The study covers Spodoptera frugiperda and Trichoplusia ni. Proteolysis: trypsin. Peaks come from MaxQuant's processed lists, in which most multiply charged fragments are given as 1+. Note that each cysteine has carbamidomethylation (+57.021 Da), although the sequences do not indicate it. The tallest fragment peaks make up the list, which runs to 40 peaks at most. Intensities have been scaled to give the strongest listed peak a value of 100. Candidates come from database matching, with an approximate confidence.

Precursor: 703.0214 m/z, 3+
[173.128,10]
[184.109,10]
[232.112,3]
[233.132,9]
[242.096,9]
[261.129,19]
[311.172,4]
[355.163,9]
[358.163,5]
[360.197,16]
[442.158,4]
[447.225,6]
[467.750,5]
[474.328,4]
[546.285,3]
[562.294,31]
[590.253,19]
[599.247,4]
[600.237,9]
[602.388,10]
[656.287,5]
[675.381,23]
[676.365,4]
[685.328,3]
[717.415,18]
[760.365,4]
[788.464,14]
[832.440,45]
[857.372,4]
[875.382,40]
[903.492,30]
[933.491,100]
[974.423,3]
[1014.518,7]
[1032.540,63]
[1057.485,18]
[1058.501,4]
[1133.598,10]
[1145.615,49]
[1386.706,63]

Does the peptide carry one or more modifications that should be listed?
Yes, it is modified: oxidation on M1 and deamidation on N13.

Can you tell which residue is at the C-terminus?
Lysine, symbol K.

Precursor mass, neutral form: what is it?
Applying (m/z − 1.00728) × 3 yields 2106.042 Da.

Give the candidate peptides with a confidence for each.
M(ox)LVDDIGDVTVTN(deam)DGATILK
Conf.: 99%

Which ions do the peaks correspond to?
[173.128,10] unknown
[184.109,10] unknown
[232.112,3] unknown
[233.132,9] a2
[242.096,9] unknown
[261.129,19] b2
[311.172,4] unknown
[355.163,9] unknown
[358.163,5] unknown
[360.197,16] b3
[442.158,4] unknown
[447.225,6] unknown
[467.750,5] unknown
[474.328,4] y4
[546.285,3] unknown
[562.294,31] unknown
[590.253,19] b5
[599.247,4] unknown
[600.237,9] unknown
[602.388,10] y6
[656.287,5] unknown
[675.381,23] unknown
[676.365,4] unknown
[685.328,3] b6-H2O
[717.415,18] y7
[760.365,4] b7
[788.464,14] unknown
[832.440,45] y8
[857.372,4] b8-H2O
[875.382,40] b8
[903.492,30] unknown
[933.491,100] y9
[974.423,3] unknown
[1014.518,7] unknown
[1032.540,63] y10
[1057.485,18] b10-H2O
[1058.501,4] unknown
[1133.598,10] y11
[1145.615,49] unknown
[1386.706,63] y14-H2O